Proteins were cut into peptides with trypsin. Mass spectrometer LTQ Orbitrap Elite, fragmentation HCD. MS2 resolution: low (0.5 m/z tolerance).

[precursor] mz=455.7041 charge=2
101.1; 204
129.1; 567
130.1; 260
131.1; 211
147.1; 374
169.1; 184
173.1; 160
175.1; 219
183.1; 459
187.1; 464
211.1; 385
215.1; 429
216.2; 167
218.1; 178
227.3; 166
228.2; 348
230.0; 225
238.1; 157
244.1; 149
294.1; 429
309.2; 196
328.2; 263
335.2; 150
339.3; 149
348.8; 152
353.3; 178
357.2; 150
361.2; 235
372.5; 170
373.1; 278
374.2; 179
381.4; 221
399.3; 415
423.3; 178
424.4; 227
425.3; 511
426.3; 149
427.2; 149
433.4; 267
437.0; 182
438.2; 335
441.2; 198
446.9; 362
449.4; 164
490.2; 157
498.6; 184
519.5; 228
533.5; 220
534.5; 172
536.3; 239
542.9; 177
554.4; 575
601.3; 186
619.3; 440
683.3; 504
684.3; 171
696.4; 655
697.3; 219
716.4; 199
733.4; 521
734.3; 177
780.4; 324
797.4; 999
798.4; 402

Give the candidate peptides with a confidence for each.
LNEEMM[Oxidation]K
Conf.: 0.98
Other contenders: none

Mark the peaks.
y(6): 797.4
y(4): 554.4
y(1)-H2O: 129.1
y(3): 425.3
y(5): 683.3
y(2): 294.1
y(6)++: 399.3
y(6) isotope: 798.4
b(2)-NH3: 211.1
y(1): 147.1
p-H2O++: 446.9
b(2): 228.2
y(5) isotope: 684.3
b(3): 357.2
y(3) isotope: 426.3
b(3)-H2O: 339.3